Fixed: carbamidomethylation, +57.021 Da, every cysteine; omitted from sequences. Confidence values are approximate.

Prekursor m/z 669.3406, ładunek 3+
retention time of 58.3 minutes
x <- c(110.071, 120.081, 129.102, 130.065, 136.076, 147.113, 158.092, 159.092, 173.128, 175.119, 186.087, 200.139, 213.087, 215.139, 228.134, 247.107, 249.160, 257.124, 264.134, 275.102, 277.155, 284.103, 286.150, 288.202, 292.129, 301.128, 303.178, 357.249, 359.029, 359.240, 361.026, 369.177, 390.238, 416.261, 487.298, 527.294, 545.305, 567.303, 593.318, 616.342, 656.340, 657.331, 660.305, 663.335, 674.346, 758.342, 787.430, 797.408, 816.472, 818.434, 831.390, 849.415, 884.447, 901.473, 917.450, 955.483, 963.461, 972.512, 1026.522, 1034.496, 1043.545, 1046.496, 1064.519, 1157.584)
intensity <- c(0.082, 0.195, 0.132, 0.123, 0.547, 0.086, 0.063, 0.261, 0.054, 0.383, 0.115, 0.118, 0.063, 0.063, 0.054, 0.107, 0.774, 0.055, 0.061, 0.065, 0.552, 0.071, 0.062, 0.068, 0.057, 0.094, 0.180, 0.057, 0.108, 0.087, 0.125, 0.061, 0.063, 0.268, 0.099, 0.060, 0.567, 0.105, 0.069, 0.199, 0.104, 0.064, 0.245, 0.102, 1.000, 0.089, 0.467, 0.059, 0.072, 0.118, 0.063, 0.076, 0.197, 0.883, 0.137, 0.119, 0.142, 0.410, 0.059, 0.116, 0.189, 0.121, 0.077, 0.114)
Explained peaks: 175.119 y1 +R, 303.178 y2 +Q, 416.261 y3 +L, 545.305 y4 +E, 674.346 y5 +E, 787.430 y6 +L, 901.473 y7 +N, 972.512 y8 +A, 1043.545 y9 +A, 1157.584 y10 +N, 277.155 b2 +LY, 390.238 b3 +L, 663.335 b6 +GSE, 849.415 b7 +W, 963.461 b8 +N, 1034.496 b9 +A, 158.092 y1-NH3, 286.150 y2-NH3, 527.294 y4-H2O, 656.340 y5-H2O, 884.447 y7-NH3, 955.483 y8-NH3, 1026.522 y9-NH3, 249.160 a2, 186.087 internal-NA, 200.139 internal-NL-CO, 228.134 internal-NL, 257.124 internal-NAA, 301.128 internal-WN, 136.076 imm. Y, 159.092 imm. W
Candidate: LYLGSEWNAANLEELQR
Reliability: almost certain
PTMs: none
Precursor mass error: +4.7 ppm
Bonds covered: 13 of 16
Protein: Protein phosphatase Slingshot homolog 3 (SSH3, Q8TE77)
Protein positions: 336-352
Precursor neutral mass: 2005.000 Da

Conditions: The specimen is from Homo sapiens. Fragmentation by HCD.